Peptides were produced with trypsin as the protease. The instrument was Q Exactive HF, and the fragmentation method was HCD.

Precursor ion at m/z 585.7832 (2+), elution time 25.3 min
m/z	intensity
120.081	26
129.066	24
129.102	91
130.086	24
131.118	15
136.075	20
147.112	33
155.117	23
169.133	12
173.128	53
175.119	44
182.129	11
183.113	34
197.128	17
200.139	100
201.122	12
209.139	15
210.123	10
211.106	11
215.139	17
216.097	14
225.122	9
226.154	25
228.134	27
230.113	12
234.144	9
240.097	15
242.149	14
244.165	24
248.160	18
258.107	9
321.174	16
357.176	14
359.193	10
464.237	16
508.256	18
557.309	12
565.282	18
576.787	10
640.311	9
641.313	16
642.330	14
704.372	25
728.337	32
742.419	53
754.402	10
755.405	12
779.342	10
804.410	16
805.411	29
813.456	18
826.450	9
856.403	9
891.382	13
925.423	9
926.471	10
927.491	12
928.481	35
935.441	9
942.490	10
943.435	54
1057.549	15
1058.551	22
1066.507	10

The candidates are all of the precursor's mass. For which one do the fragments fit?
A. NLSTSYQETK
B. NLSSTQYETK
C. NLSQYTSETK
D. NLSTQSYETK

Candidate C: NLSQYTSETK. Tally of matched b and y ions: 5 for A, 5 for B, 7 for C and 5 for D.

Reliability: 0.99
Labelled peaks: 200.14 a2 | 129.10 y1-H2O | 943.44 y8 | 147.11 y1 | 228.13 b2 | 130.09 y1-NH3 | 136.08 imm(Y) | 565.28 y5 | 248.16 y2 | 464.24 y4 | 211.11 b2-NH3 | 210.12 b2-H2O | 359.19 y3-H2O | 856.40 y7 | 925.42 y8-H2O